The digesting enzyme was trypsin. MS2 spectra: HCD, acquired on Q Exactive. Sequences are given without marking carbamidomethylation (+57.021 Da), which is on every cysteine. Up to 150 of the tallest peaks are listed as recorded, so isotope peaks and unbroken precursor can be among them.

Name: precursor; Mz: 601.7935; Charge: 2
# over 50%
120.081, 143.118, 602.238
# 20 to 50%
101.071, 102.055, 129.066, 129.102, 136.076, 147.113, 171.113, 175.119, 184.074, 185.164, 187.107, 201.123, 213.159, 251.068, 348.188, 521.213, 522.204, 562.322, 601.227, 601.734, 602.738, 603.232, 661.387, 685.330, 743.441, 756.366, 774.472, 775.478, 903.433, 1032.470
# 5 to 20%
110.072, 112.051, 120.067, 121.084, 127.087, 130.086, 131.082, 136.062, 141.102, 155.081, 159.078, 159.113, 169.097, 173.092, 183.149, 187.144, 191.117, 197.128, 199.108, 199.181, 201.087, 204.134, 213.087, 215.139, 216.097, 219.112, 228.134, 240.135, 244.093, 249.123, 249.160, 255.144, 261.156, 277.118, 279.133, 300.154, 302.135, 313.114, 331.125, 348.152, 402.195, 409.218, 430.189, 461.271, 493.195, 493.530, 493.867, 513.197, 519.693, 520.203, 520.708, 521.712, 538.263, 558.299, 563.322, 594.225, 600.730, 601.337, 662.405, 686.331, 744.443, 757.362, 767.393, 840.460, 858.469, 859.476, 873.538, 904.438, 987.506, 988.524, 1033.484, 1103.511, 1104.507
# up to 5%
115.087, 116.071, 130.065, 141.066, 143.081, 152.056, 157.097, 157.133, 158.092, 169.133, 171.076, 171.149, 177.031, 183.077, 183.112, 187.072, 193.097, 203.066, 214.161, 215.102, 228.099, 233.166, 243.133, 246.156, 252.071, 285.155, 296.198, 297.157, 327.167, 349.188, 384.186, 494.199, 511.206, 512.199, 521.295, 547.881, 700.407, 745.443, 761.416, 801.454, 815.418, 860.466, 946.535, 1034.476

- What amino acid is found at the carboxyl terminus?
  Arginine, written R.

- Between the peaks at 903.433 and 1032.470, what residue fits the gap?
  With a residue mass of 129.043, glutamate (E) matches the gap of 129.037.

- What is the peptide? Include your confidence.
  VAEFAFEYAR
Assignment confidence: 99%

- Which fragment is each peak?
  immonium E (102.055), immonium F (120.081), immonium F iso1 (121.084), immonium Y (136.076), a2 (143.118), y1-NH3 (158.092), b2 (171.113), y1 (175.119), y2 (246.156), b3 (300.154), AEF internal (348.152), y3 (409.218), y4 (538.263), y5 (685.330), y5 iso1 (686.331), y6 (756.366), y6 iso1 (757.362), y7 (903.433), y7 iso1 (904.438), y8 (1032.470), y9 (1103.511), y9 iso1 (1104.507)
Further peaks fit a co-eluting peptide: GASDVLVTLSGGK [z=2] - b2 (129.066), y1 (147.113), y2 (204.134), b3 (216.097), y3 (261.156), b4 (331.125), y4 (348.188), b5 (430.189), y5 (461.271), y6 (562.322), y7 (661.387), y8 (774.472), y9 (873.538)